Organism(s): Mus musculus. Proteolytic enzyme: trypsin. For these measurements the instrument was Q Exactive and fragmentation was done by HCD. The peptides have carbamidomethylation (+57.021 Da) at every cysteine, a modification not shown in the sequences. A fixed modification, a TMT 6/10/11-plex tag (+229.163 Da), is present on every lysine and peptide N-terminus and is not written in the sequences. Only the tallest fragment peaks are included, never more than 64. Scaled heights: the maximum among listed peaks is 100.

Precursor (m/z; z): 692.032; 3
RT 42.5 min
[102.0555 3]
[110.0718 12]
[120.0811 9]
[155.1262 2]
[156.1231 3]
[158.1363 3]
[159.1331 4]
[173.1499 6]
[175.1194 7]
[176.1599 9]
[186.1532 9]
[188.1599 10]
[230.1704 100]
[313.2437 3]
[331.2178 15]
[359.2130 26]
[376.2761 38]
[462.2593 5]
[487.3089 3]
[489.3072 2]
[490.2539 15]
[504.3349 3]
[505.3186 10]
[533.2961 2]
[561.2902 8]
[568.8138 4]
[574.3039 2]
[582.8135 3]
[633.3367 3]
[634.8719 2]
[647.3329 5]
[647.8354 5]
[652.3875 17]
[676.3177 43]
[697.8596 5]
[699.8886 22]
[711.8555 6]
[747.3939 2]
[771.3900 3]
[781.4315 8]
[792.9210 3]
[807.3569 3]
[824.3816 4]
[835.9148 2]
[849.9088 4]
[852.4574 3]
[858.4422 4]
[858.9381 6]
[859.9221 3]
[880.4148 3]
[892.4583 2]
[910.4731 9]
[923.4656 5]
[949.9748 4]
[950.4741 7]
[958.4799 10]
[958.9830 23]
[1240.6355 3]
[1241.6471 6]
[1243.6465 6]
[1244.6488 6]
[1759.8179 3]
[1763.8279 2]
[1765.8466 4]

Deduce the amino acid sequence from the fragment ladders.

The neutral mass calculated from the precursor m/z 692.032 and charge 3+ is 2073.074 Da.

y ladder, read from the C-terminal end, beginning with water plus a proton (19.018):
y1 376.2761: +357.2583 = K(+229.16)
y2 505.3186: +129.0425 = E
y3 652.3875: +147.0689 = F
y4 781.4315: +129.0440 = E
y5 910.4731: +129.0416 = E
Between the last y ion and the whole peptide (MH+): 1163.61 = an unresolved gap

b series, read from the N-terminus, beginning at a proton (1.007):
b1 359.2130: +358.2057 = E with the terminal +229.16
b2 490.2539: +131.0409 = M
b3 561.2902: +71.0363 = A
b4 676.3177: +115.0275 = perhaps D
b5 807.3569: +131.0392 = M

Given the precursor mass, the b ion at 807.3569 and the y ion at 910.4731 break bonds that are 357.26 apart: K(+229.16)

From these steps alone: EMA(115.0275 Da)MKEEFEK.

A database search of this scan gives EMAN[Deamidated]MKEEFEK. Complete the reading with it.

Gap 115.0275 -> N[Deamidated] (115.027)
Its calculated mass is 2073.073 Da, and the precursor gives 2073.074.

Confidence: 99%
Assigned peaks:
| m/z | ion |
|---|---|
| 102.0555 | imm E |
| 120.0811 | imm F |
| 230.1704 | cleaved tag |
| 331.2178 | a1 |
| 359.2130 | b1 |
| 376.2761 | y1 |
| 462.2593 | a2 |
| 487.3089 | y2-H2O |
| 489.3072 | internal MK |
| 490.2539 | b2 |
| 505.3186 | y2 |
| 533.2961 | a3 |
| 561.2902 | b3 |
| 574.3039 | b6-NH3++ |
| 582.8135 | b6++ |
| 647.3329 | b7++ |
| 647.8354 | b7++ M+1 |
| 652.3875 | y3 |
| 676.3177 | b4 |
| 699.8886 | y7++ |
| 711.8555 | b8++ |
| 747.3939 | internal MKEE |
| 781.4315 | y4 |
| 792.9210 | y9++ |
| 807.3569 | b5 |
| 849.9088 | b10++ |
| 858.4422 | y10++ |
| 858.9381 | y10++ M+1 |
| 892.4583 | y5-H2O |
| 910.4731 | y5 |